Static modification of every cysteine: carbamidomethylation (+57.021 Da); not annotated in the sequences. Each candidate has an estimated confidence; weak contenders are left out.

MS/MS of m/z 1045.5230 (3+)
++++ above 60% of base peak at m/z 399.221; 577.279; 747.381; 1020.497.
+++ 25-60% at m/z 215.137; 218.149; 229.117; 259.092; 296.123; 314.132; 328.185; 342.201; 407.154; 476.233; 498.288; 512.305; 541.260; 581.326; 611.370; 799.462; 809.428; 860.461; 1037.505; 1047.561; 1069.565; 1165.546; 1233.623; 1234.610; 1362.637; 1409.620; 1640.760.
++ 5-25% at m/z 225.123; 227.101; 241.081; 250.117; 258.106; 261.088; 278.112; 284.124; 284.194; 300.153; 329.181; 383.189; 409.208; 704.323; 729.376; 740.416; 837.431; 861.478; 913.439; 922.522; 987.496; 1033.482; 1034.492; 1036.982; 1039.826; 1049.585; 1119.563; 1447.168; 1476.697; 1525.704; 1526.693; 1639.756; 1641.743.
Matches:
1. AVIDLVESIEPESINYENVCLGITEEAK (near certain, 99%)
Formula: C136H220N32O50S; Theoretical neutral mass: 3133.5377 Da; Explained intensity: 68%; Cleavages seen: 17 of 27; Source protein: Fimbrin (TRIADDRAFT_59479, B3S5U5); Precursor neutral mass: 3133.547 Da; Residues whose order the peaks leave open: A1-I3, S8-E10, P11-I14, G22-I23, A27-K28
Assigned peaks: {"int(IT)": 215.137, "y2": 218.149, "int(EP)": 227.101, "int(ID)": 229.117, "int(EE-H2O)": 241.081, "int(NY-CO)": 250.117, "int(EE)": 259.092, "int(NY)": 278.112, "b3": 284.194, "int(PES-H2O)": 296.123, "int(PES)": 314.132, "int(VID)": 328.185, "y3-H2O": 329.181, "int(IDL)": 342.201, "b4": 399.221, "int(NYE)": 407.154, "y4": 476.233, "b5": 512.305, "int(PESIN)": 541.260, "y5": 577.279, "b6": 611.370, "int(PESINY)": 704.323, "y7-H2O": 729.376, "b7": 740.416, "y7": 747.381, "b8-H2O": 809.428, "y8": 860.461, "b9-H2O": 922.522, "y9": 1020.497, "y18++": 1033.482, "p-NH3+++": 1039.826, "b10": 1069.565, "y10": 1119.563, "y11": 1233.623, "y12": 1362.637, "y13": 1525.704, "y14": 1639.756}

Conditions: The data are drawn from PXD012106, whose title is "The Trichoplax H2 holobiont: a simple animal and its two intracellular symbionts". Source species: Trichoplax sp. H2. The sample: material: whole animals. Proteins were subjected to digestion with trypsin. These are HCD spectra acquired on Q Exactive.